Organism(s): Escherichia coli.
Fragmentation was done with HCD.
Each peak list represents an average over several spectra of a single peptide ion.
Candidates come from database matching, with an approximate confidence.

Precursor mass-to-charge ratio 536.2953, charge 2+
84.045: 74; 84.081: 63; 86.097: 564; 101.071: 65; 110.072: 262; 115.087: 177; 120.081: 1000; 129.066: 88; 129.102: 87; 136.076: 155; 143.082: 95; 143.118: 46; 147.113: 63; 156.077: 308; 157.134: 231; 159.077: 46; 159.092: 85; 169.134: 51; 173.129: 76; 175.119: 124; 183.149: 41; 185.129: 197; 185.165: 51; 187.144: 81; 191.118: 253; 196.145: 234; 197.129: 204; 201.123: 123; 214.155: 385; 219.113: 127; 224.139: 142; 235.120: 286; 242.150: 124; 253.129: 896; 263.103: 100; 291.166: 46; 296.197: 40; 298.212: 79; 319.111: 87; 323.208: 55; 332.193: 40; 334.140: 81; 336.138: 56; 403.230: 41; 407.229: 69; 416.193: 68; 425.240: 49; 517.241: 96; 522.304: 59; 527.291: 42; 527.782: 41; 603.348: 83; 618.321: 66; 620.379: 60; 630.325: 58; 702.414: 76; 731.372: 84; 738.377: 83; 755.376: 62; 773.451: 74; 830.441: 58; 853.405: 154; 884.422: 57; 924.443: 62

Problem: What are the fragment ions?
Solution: y1+ 156.077; y2+ 253.129; y3+ 416.193; y4+ 517.241; y5+ 630.325; y6+ 731.372; y7+ 830.441; b2+ 242.150; y2-H2O+ 235.120; b2-H2O+ 224.139; b3-H2O+ 323.208; b4-NH3+ 425.240; a1+ 101.071; a2+ 214.155; precursor-H2O++ 527.291; precursor-NH3++ 527.782; imm. Q-NH3 84.045; imm. L/I 86.097; imm. H 110.072; imm. Y 136.076

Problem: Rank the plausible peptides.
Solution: QIVTLTYPH - very high, 99%

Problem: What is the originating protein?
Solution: Carbamoyl phosphate synthase small chain (carA, P0A6F1), residues 51 to 59.